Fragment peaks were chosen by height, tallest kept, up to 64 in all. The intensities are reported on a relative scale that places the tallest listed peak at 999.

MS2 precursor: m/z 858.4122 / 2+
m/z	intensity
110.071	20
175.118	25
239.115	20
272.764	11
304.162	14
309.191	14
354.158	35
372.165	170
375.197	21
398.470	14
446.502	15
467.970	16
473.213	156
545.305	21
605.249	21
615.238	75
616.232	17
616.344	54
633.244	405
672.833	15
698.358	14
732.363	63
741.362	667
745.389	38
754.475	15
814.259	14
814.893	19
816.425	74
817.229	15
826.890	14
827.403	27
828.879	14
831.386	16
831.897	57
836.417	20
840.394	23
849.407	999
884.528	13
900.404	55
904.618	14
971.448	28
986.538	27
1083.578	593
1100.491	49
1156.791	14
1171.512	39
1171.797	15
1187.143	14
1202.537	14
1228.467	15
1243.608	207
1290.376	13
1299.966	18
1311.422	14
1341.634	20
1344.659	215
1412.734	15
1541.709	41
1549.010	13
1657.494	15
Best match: SFHTC[Carbamidomethyl]PGLAEAGLAER
Certainty: confident, 99%
Mods: carbamidomethylation on C5; Elemental formula: C73H114N22O24S; Error: +0.1 ppm; Stretches of unproven order: G7-L8, G12-L13
Labelled peaks:
m/z 110.071: imm H
m/z 175.118: y1
m/z 239.115: int(HT)
m/z 304.162: y2
m/z 354.158: b3-H2O
m/z 372.165: b3
m/z 375.197: y3
m/z 473.213: b4
m/z 545.305: y5
m/z 605.249: a5
m/z 615.238: b5-H2O
m/z 616.344: y6
m/z 633.244: b5
m/z 672.833: y13 2+
m/z 732.363: y14-H2O 2+
m/z 741.362: y14 2+
m/z 745.389: y7
m/z 814.893: y15 2+
m/z 816.425: y8
m/z 849.407: p-H2O 2+
m/z 900.404: b8
m/z 971.448: b9
m/z 986.538: y10
m/z 1083.578: y11
m/z 1100.491: b10
m/z 1171.512: b11
m/z 1243.608: y12
m/z 1341.634: b13
m/z 1344.659: y13
m/z 1541.709: b15

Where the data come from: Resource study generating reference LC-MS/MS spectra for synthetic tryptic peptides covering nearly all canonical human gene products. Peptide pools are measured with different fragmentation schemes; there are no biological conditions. The spectra were recorded with HCD fragmentation. No biological sample was used; the peptides were synthesised.